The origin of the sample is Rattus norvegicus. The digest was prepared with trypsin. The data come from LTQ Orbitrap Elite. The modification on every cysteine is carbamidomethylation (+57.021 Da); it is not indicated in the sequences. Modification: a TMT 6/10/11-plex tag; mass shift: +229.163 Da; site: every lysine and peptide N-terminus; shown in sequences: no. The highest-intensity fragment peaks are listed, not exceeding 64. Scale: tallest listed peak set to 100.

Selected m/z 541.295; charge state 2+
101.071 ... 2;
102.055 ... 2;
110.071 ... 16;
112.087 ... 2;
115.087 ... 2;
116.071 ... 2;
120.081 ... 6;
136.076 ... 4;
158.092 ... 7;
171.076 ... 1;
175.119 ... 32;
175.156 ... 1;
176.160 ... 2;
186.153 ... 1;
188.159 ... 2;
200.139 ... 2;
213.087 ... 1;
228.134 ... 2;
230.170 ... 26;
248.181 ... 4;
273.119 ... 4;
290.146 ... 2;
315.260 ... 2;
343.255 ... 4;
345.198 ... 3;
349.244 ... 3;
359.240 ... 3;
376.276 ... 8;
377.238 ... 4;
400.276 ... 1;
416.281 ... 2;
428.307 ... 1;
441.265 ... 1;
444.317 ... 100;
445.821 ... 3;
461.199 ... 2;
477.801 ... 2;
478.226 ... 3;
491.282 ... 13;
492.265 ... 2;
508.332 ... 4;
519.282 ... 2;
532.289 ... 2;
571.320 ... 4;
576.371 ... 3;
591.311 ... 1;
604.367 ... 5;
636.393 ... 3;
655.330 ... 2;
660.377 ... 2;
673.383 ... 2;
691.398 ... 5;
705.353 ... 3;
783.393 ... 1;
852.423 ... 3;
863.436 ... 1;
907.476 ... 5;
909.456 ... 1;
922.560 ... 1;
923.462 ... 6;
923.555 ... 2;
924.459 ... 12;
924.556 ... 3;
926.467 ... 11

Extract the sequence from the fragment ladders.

Neutral mass 1080.575 Da (precursor m/z 541.295, 2+).

y series, read from the C-terminus, starting from water plus a proton (19.018):
y1 175.119: +156.101 = R
y2 290.146: +115.027 = D
y4 478.226: +188.080 = a gap that fits G + M, or S + T (order open)
y5 591.311: +113.085 = L/I
y6 705.353: +114.042 = N
Delta mass, final y ion to intact peptide (MH+): 376.23 = F with the terminal +229.16

b series read N-terminus first; origin at a proton (1.007):
b1 377.238: +376.231 = F with the terminal +229.16
b2 491.282: +114.044 = N
b3 604.367: +113.085 = L/I
b4 691.398: +87.031 = S
b6 907.476: +216.078 = a gap that fits D + T, or E + S (order open)
MH+ minus water minus the last b ion: 156.10 = R

Across the two ladders, b 691.398 to the complement of y 290.146: 101.05 = T

Matched to FNISTDR, 1080.577 Da calc. Caveat: nothing in these steps tells L from I.

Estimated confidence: 99%
Fragment matches: 175.119: y1+ | 290.146: y2+ | 478.226: y4+ | 591.311: y5+ | 705.353: y6+ | 377.238: b1+ | 491.282: b2+ | 604.367: b3+ | 691.398: b4+ | 907.476: b6+ | 158.092: y1-NH3+ | 273.119: y2-NH3+ | 461.199: y4-NH3+ | 673.383: b4-H2O+ | 349.244: a1+ | 576.371: a3+ | 532.289: precursor-H2O++ | 112.087: R-NH3 immonium | 120.081: F immonium | 230.170: whole tag